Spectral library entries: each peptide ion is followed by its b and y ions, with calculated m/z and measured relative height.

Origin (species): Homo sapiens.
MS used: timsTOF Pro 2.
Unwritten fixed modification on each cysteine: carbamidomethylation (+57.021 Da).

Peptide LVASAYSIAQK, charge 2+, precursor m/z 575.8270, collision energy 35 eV
284.197 138 b3
346.208 486 y3
371.229 187 b4
459.293 654 y4
546.325 437 y5
692.361 302 b7
709.388 289 y6
780.425 286 y7
867.457 289 y8
938.494 999 y9
1037.563 335 y10

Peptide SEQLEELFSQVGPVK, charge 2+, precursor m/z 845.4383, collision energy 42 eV
345.140 368 b3
400.255 485 y4
458.225 999 b4
499.324 567 y5
587.267 315 b5
627.382 573 y6
714.414 485 y7
716.310 117 b6
829.394 175 b7
861.483 415 y8
974.567 602 y9
1063.494 234 b9
1103.609 567 y10
1232.652 438 y11
1290.621 374 b11
1345.736 315 y12

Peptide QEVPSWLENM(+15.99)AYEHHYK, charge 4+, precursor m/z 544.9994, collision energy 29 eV
357.172 399 y5^2
541.262 276 b5
547.740 372 y8^2
584.294 244 y4
604.761 484 y9^2
669.283 999 y10^2
713.337 255 y5
725.825 537 y11^2
840.425 298 b7
947.437 303 y7

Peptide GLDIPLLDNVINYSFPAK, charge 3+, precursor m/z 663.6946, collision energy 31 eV
315.203 616 y3
399.224 666 b4
549.303 807 y5
609.361 686 b6
712.366 676 y6
795.930 999 y14^2
1380.716 101 y12

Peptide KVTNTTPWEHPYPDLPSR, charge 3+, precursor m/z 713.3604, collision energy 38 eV
424.219 62 y7^2
472.288 730 y4
472.745 896 y8^2
541.275 407 y9^2
597.799 875 b10^2
645.357 593 b6
684.367 999 y6
727.857 985 b12^2
747.362 551 y12^2
847.431 496 y7
905.431 737 y15^2
944.484 303 y8
955.955 744 y16^2
982.481 565 b17^2
1005.489 538 y17^2
1057.531 407 b9
1081.542 69 y9
1210.585 289 y10
1493.717 351 y12

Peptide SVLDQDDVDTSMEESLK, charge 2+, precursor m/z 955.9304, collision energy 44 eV
260.197 724 y2
300.192 301 b3
347.229 297 y3
415.219 967 b4
476.271 648 y4
543.277 432 b5
605.314 243 y5
658.304 558 b6
736.355 621 y6
773.331 526 b7
823.387 612 y7
872.400 283 b8
924.434 801 y8
987.427 225 b9
1039.461 999 y9
1088.474 607 b10
1138.530 896 y10
1175.506 198 b11
1253.557 711 y11
1306.547 315 b12
1368.583 927 y12
1496.642 279 y13
1611.669 189 y14

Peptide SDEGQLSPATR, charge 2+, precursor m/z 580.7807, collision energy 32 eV
332.109 500 b3
347.204 356 y3
389.130 982 b4
444.257 850 y4
517.189 304 b5
531.289 568 y5
630.273 138 b6
644.373 999 y6
717.305 408 b7
772.431 419 y7
814.358 436 b8
829.453 385 y8
958.495 419 y9
1073.522 562 y10

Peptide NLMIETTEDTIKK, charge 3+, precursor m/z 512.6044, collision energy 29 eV
228.134 430 b2
359.175 756 b3
388.292 668 y3
417.732 570 y7^2
489.340 556 y4
532.777 481 y9^2
589.319 700 y10^2
601.301 191 b5
604.366 999 y5
654.839 495 y11^2
711.381 388 y12^2
733.409 266 y6
834.457 649 y7
935.504 420 y8
1064.547 364 y9
1177.631 177 y10

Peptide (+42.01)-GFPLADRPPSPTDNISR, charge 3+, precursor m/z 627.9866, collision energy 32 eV
344.160 493 b3
375.235 262 y3
448.735 589 b8^2
457.245 205 b4
493.749 388 y9^2
697.341 301 b13^2
802.405 340 y7
889.437 196 y8
896.462 999 b8
986.490 397 y9

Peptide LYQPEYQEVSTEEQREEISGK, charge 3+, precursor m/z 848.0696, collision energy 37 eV
277.155 291 b2
291.166 202 y3
405.213 228 b3
502.266 87 b4
602.794 198 y10^2
631.309 174 b5
696.834 192 y12^2
746.368 113 y13^2
794.372 75 b6
810.889 242 y14^2
874.919 271 y15^2
946.495 107 y8
956.450 135 y16^2
1020.971 103 y17^2
1069.498 999 y18^2
1069.979 525 b17^2
1075.538 155 y9
1126.521 196 b18^2
1133.527 174 y19^2
1150.542 83 b9
1204.580 79 y10
1215.059 117 y20^2

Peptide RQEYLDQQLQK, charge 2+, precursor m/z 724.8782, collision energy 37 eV
388.255 279 y3
577.273 85 b4
644.373 999 y5
690.357 212 b5
759.400 415 y6
805.384 474 b6
872.484 169 y7
933.442 440 b7
1061.501 245 b8
1174.585 271 b9

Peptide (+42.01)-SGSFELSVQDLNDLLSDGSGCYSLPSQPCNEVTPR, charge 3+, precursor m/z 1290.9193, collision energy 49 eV
272.172 341 y2
274.103 709 b3
373.219 666 y3
472.288 580 y4
486.732 905 y8^2
550.214 546 b5
601.330 589 y5
642.804 743 y11^2
663.298 580 b6
699.346 837 y12^2
742.862 888 y13^2
750.330 401 b7
824.393 410 y14^2
849.399 504 b8
972.457 512 y8
1092.484 598 b10
1105.976 692 y20^2
1162.518 555 y21^2
1187.547 77 y10
1276.573 504 y23^2
1284.600 410 y11
1333.595 589 y24^2
1397.684 290 y12
1484.716 205 y13
1511.679 171 y27^2
1604.730 999 y29^2

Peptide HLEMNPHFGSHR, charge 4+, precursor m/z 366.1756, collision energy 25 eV
251.150 999 b2
312.178 151 y2
361.668 132 b6^2
370.683 609 y6^2
380.193 643 b3
399.210 453 y3
419.209 556 y7^2
456.231 965 y4
476.231 478 y8^2
511.233 107 b4
541.751 458 y9^2
603.300 448 y5
606.272 648 y10^2
625.276 336 b5
740.359 614 y6
837.411 283 y7
1082.495 361 y9